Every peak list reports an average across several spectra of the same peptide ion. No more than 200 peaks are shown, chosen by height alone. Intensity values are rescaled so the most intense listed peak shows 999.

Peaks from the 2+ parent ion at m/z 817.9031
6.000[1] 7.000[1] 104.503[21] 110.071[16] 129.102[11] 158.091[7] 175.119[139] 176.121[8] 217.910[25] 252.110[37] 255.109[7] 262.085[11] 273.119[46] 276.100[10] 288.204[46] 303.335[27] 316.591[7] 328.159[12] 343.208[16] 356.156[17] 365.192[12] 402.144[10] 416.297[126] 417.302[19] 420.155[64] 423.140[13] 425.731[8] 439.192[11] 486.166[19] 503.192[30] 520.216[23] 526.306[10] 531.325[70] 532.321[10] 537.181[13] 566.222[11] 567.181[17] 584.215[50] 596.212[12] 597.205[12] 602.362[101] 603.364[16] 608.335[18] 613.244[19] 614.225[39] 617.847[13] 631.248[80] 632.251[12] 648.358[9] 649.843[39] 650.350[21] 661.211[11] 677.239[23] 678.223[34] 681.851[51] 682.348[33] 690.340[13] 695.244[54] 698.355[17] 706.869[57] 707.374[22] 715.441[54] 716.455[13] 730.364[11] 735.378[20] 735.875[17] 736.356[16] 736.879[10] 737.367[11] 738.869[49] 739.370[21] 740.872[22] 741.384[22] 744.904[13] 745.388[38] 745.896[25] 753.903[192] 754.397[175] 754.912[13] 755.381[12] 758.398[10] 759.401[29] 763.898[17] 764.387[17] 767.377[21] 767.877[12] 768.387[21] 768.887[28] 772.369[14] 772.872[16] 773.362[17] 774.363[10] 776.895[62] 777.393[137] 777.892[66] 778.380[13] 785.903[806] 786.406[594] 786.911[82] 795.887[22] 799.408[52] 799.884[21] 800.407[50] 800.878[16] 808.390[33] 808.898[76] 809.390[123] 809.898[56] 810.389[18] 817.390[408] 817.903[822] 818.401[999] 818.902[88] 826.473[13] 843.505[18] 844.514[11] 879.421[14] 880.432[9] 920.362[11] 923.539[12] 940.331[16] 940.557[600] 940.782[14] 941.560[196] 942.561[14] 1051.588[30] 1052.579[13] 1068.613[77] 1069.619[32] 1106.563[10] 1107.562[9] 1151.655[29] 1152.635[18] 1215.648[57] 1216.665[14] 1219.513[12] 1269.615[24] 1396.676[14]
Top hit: TGNM[Oxidation]M[Oxidation]QPQLADKIR, 0.99
PTMs: oxidation on M4 and oxidation on M5; Source protein: Valine--tRNA ligase (valS, P07118); Protein's organism: Escherichia coli
Annotated peaks: y1-NH3 = 158.09, y1 = 175.12, y1 isotope = 176.12, b3-H2O = 255.11, NM[Oxidation] internal = 262.09, b3 = 273.12, M[Oxidation]Q internal = 276.10, y2 = 288.20, b4-CH4SO = 356.16, b4-H2O = 402.14, y3 = 416.30, y3 isotope = 417.30, b4 = 420.16, M[Oxidation]M[Oxidation]Q internal = 423.14, b5-CH4SO = 503.19, y9-NH3 2+ = 526.31, y4 = 531.33, y4 isotope = 532.32, NM[Oxidation]M[Oxidation]Q internal = 537.18, b5 = 567.18, y5 = 602.36, y5 isotope = 603.36, y10 2+ = 608.34, b6-CH4SO = 631.25, b6-CH4SO isotope = 632.25, y11-CH4SO 2+ = 649.84, y11-CH4SO 2+ isotope = 650.35, b6-H2O = 677.24, b6-NH3 = 678.22, y11 2+ = 681.85, y11 2+ isotope = 682.35, b6 = 695.24, y12-CH4SO 2+ = 706.87, y12-CH4SO 2+ isotope = 707.37, y6 = 715.44, y6 isotope = 716.46, y12-NH3 2+ = 730.36, y13-CH4SO 2+ = 735.38, y13-CH4SO 2+ isotope = 735.88, y12 2+ = 738.87, y12 2+ isotope = 739.37, y13 2+ = 767.38, y13 2+ isotope = 767.88, y13 2+ 2nd isotope = 768.39, y13 2+ 3rd isotope = 768.89, prec-CH4SO 2+ = 785.90, prec-CH4SO 2+ isotope = 786.41, prec-CH4SO 2+ 2nd isotope = 786.91, prec-H2O 2+ = 808.90, prec-NH3 2+ = 809.39, prec-NH3 2+ isotope = 809.90, prec-NH3 2+ 2nd isotope = 810.39, prec 2+ = 817.90, prec 2+ isotope = 818.40, prec 2+ 2nd isotope = 818.90, y7-NH3 = 826.47, y7 = 843.51, y7 isotope = 844.51, b8 = 920.36, y8-NH3 = 923.54, y8 = 940.56, y8 isotope = 941.56, y8 2nd isotope = 942.56, y9-NH3 = 1051.59, y9-NH3 isotope = 1052.58, y9 = 1068.61, y9 isotope = 1069.62, y10-CH4SO = 1151.66, y10 = 1215.65, y10 isotope = 1216.67, b11 = 1219.51, b13-CH4SO = 1396.68

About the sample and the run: Species of origin: Escherichia coli. The method of fragmentation was HCD.